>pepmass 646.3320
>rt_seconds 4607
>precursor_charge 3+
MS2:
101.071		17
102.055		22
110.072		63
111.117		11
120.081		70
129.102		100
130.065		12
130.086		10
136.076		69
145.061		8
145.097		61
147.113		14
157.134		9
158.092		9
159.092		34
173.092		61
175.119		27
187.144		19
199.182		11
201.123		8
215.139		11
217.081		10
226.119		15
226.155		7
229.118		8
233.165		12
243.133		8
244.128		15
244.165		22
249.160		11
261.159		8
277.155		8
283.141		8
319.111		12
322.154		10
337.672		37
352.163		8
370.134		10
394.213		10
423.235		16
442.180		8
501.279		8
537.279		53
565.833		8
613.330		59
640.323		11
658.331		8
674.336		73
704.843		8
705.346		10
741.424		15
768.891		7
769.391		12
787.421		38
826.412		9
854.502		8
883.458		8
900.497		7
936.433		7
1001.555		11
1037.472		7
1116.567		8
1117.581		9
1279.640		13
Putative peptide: TALDKEYDTLLHNFTR
Assignment confidence: 99%
PTMs: none
Formula: C86H133N23O28
Calculated mass: 1935.9690 Da
Error: +2.6 ppm
Protein match: Serine/threonine-protein kinase Tao (Tao, Q0KHQ5)
Neutral mass: 1935.974 Da
Stretches of unproven order: T1-A2, F14-T15
Fragment assignments:
y1 +R 175.119
y3 +FT 423.235
y4 +N 537.279
y5 +H 674.336
y5(2+) 337.672
y6 +L 787.421
y6(2+) 394.213
y7 +L 900.497
y8 +T 1001.555
y8(2+) 501.279
y9 +D 1116.567
y10 +Y 1279.640
y10(2+) 640.323
y11(2+) +E 704.843
y12(2+) +K 768.891
y13(2+) +D 826.412
b2 +TA 173.092
b6 658.331
b8 +YD 936.433
b9 +T 1037.472
y1-NH3 158.092
a2 145.097
int(TL-CO) 187.144
int(LD-CO) 201.123
int(TL) 215.139
int(DT) 217.081
int(LD) 229.118
int(DK) 244.128
imm. E 102.055
imm. H 110.072
imm. F 120.081
imm. Y 136.076
y11(2+)+i 705.346
y12(2+)+i 769.391

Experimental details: Taxon: Drosophila melanogaster. Digestion: trypsin. Recorded with HCD fragmentation (instrument: Q Exactive).